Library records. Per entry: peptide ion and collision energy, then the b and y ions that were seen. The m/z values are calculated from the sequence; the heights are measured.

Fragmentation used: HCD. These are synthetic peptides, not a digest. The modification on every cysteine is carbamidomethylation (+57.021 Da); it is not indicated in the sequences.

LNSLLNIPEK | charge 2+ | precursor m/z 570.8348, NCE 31
147.113 | 35 <y1>
228.134 | 48 <b2>
315.166 | 36 <b3>
373.208 | 85 <y3>
428.250 | 9 <b4>
486.292 | 100 <y4>
514.293 | 3 <y9++>
541.334 | 9 <b5>
600.335 | 13 <y5>
655.377 | 2 <b6>
713.419 | 25 <y6>
768.461 | 1 <b7>
826.503 | 12 <y7>
865.514 | 1 <b8>
913.535 | 25 <y8>
994.557 | 1 <b9>
1027.578 | 10 <y9>

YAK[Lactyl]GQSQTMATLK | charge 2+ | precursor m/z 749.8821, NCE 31
147.113 | 42 <y1>
235.108 | 16 <b2>
260.197 | 15 <y2>
361.245 | 32 <y3>
432.282 | 24 <y4>
435.224 | 59 <b3>
492.245 | 12 <b4>
534.245 | 3 <b9++>
563.322 | 20 <y5>
620.287 | 17 <b11++>
632.832 | 31 <y11++>
664.370 | 31 <y6>
668.350 | 3 <y12++>
707.336 | 2 <b6>
792.428 | 25 <y7>
835.394 | 1 <b7>
879.460 | 64 <y8>
936.442 | 2 <b8>
1007.519 | 23 <y9>
1064.541 | 100 <y10>
1239.567 | 12 <b11>
1264.657 | 27 <y11>
1335.694 | 4 <y12>

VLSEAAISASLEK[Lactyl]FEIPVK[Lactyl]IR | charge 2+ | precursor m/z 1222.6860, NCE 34
175.119 | 40 <y1>
213.160 | 12 <b2>
288.203 | 18 <y2>
300.192 | 82 <b3>
488.319 | 11 <y3>
571.309 | 15 <b6>
684.393 | 14 <b7>
684.440 | 100 <y5>
797.524 | 27 <y6>
926.567 | 20 <y7>
929.494 | 10 <b10>
929.496 | 10 <b17++>
1073.635 | 32 <y8>
1273.751 | 21 <y9>
1402.794 | 32 <y10>
1515.878 | 58 <y11>
1602.910 | 62 <y12>
1673.947 | 15 <y13>
1760.979 | 40 <y14>

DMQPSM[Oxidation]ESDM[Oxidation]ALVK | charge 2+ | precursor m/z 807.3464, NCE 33
147.113 | 100 <y1>
246.181 | 63 <y2>
247.075 | 57 <b2>
779.397 | 24 <y7>
908.439 | 19 <y8>

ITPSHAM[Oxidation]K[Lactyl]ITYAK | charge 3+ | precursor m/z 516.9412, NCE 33
147.113 | 44 <y1>
215.139 | 60 <b2>
218.150 | 37 <y2>
241.634 | 2 <y4++>
381.213 | 26 <y3>
471.752 | 2 <y7++>
477.739 | 10 <b8++>
482.261 | 41 <y4>
507.270 | 11 <y8++>
575.800 | 47 <y9++>
595.345 | 12 <y5>
619.316 | 32 <y10++>
667.842 | 100 <y11++>
718.366 | 19 <y12++>
754.355 | 15 <b7>
795.461 | 12 <y6>
942.496 | 12 <y7>
954.471 | 12 <b8>
1013.534 | 27 <y8>
1150.593 | 7 <y9>
1237.625 | 8 <y10>

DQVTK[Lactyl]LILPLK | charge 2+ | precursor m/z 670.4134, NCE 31
147.113 | 59 <y1>
244.093 | 100 <b2>
260.197 | 4 <y2>
343.161 | 10 <b3>
357.250 | 65 <y3>
379.208 | 33 <b6++>
470.334 | 19 <y4>
492.292 | 1 <b8++>
499.336 | 6 <y8++>
583.418 | 6 <y5>
696.502 | 13 <y6>
757.409 | 26 <b6>
870.493 | 4 <b7>
896.618 | 12 <y7>
997.666 | 47 <y8>
1096.734 | 9 <y9>

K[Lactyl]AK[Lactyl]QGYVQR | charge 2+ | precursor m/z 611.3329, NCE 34
175.119 | 30 <y1>
272.160 | 18 <b2>
303.178 | 17 <y2>
329.182 | 11 <b5++>
402.246 | 14 <y3>
472.277 | 51 <b3>
475.756 | 7 <y7++>
565.309 | 13 <y4>
600.335 | 3 <b4>
622.331 | 81 <y5>
750.389 | 73 <y6>
950.505 | 100 <y7>
1021.543 | 60 <y8>

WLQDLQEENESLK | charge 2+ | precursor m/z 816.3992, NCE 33
147.113 | 30 <y1>
260.197 | 13 <y2>
300.171 | 54 <b2>
347.229 | 30 <y3>
428.229 | 12 <b3>
476.271 | 16 <y4>
543.256 | 17 <b4>
590.314 | 35 <y5>
656.340 | 5 <b5>
719.357 | 48 <y6>
848.400 | 79 <y7>
976.458 | 56 <y8>
1089.542 | 58 <y9>
1204.569 | 100 <y10>
1332.628 | 68 <y11>
1445.712 | 23 <y12>

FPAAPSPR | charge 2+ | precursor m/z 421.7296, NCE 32
175.119 | 31 <y1>
228.632 | 5 <y4++>
245.128 | 26 <b2>
264.150 | 3 <y5++>
272.172 | 7 <y2>
316.166 | 14 <b3>
348.195 | 100 <y7++>
359.204 | 15 <y3>
387.203 | 13 <b4>
456.257 | 76 <y4>
527.294 | 46 <y5>
598.331 | 84 <y6>
695.383 | 23 <y7>